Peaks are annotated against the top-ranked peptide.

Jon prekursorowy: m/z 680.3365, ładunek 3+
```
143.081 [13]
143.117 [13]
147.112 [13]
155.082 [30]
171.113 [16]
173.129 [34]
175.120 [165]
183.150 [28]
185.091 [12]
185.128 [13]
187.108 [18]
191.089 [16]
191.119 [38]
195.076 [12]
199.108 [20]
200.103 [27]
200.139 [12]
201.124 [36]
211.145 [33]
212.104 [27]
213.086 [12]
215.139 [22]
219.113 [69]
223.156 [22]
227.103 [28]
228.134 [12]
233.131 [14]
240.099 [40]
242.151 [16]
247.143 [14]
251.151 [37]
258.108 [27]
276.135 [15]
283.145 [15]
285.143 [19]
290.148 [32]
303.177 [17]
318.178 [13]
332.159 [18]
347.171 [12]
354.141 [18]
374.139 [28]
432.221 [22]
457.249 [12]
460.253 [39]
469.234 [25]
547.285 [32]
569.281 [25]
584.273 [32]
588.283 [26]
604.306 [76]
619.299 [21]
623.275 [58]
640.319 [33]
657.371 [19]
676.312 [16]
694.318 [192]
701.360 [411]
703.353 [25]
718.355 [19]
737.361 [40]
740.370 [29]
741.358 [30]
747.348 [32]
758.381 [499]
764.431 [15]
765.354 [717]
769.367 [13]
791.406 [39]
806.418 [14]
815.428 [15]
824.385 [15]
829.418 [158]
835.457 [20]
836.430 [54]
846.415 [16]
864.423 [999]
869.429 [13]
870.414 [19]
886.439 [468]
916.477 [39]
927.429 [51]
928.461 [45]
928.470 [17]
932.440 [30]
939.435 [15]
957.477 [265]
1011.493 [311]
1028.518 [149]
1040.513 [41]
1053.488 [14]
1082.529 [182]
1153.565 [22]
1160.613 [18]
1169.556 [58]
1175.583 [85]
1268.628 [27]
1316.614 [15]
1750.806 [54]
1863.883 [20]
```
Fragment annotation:
| m/z | ion |
|---|---|
| 143.081 | internal-AA |
| 143.117 | internal-AV-CO |
| 155.082 | internal-GP |
| 171.113 | internal-AV |
| 175.120 | y1 |
| 200.103 | internal-AAG |
| 212.104 | internal-GPG |
| 219.113 | b4(2+) |
| 223.156 | a2 |
| 240.099 | internal-EGA-H2O |
| 242.151 | internal-AAV |
| 247.143 | internal-VF |
| 251.151 | b2 |
| 258.108 | internal-EGA |
| 290.148 | y2 |
| 347.171 | internal-FAAG |
| 460.253 | y4 |
| 547.285 | y5 |
| 604.306 | y6 |
| 623.275 | b6 |
| 676.312 | b7-H2O |
| 694.318 | b7 |
| 701.360 | y7 |
| 718.355 | b16(2+) |
| 737.361 | a8 |
| 740.370 | y8-H2O |
| 741.358 | y8-NH3 |
| 747.348 | b8-H2O |
| 758.381 | y8 |
| 765.354 | b8 |
| 829.418 | y9 |
| 836.430 | a9 |
| 846.415 | b9-H2O |
| 864.423 | b9 |
| 886.439 | y10 |
| 957.477 | y11 |
| 1011.493 | b10 |
| 1028.518 | y12 |
| 1082.529 | b11 |
| 1153.565 | b12 |
| 1175.583 | y13 |
Likeliest peptide: HLEGADAAVFAAGAGPGSGIDR
Estimated confidence: 99%
PTMs: none
Elemental formula: C87H135N27O30
Monoisotopic mass: 2037.9868 Da
Explained intensity: 80%
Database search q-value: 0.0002
Protein match: Sugar epimerase YhfK (yhfK, A0ABY3Z3Z5)
Position in protein: 63-84
Species: Streptomyces rimosus

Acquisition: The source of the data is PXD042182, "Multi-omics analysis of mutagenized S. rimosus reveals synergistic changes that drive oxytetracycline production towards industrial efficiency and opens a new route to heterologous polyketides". The sample analysed here came from Streptomyces rimosus subsp. rimosus. Recorded for this sample: material: cells. The digest was prepared with trypsin. MS instrument: Q Exactive HF. The peak lists were processed by MaxQuant, which moves fragments of known charge to their 1+ m/z.